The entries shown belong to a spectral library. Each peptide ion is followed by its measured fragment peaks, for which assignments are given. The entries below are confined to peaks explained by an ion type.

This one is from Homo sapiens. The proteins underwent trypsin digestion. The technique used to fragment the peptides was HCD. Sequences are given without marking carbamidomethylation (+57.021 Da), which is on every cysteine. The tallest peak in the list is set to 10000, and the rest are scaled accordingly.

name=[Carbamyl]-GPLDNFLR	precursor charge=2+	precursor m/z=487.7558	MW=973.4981
          mz      rel_int   annotation
     158.092          187       y1-NH3
     175.118         1561           y1
     183.149         1603   int(PL-CO)
     198.087         1294           b2
     211.144          293      int(PL)
     230.076          190      int(DN)
     283.175          181           a3
     288.204          913           y2
     311.172          190           b3
     326.171          681     int(PLD)
     435.273         1161           y3
     437.742         3298        y7^2+
     549.315         3677           y4
     647.317          847       y5-NH3
     664.341        10000           y5
     760.400          462       y6-NH3
     777.425         6016           y6
Assignment confidence: confident

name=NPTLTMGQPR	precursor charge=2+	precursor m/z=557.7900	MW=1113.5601
          mz      rel_int   annotation
     184.109         1320           a2
     195.077         1772       b2-NH3
     212.103         2874           b2
     255.146         1110       y2-NH3
     272.172         2003           y2
     295.141         2344       b3-H2O
     313.153         1228           b3
     457.253         5029           y4
     588.294         4639           y5
     689.342        10000           y6
     802.426         5703           y7
     903.476         3037           y8
Assignment confidence: confident

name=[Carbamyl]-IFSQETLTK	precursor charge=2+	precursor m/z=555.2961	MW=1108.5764
          mz      rel_int   annotation
      84.082         1376   imm(K-NH3)
      86.097         6182     imm(L/I)
     101.071          652       imm(Q)
     120.081         5425       imm(F)
     129.102        10000           a1
     130.087         1225       y1-NH3
     147.113         1316           y1
     157.097         3362           b1
     216.097          392      int(SQ)
     230.150          252       y2-H2O
     248.160         1182           y2
     258.109          378      int(QE)
     304.164          252           b2
     361.245          639           y3
     462.290          811           y4
     591.334          692           y5
     806.427         1323           y7
     953.487          773           y8
Assignment confidence: confident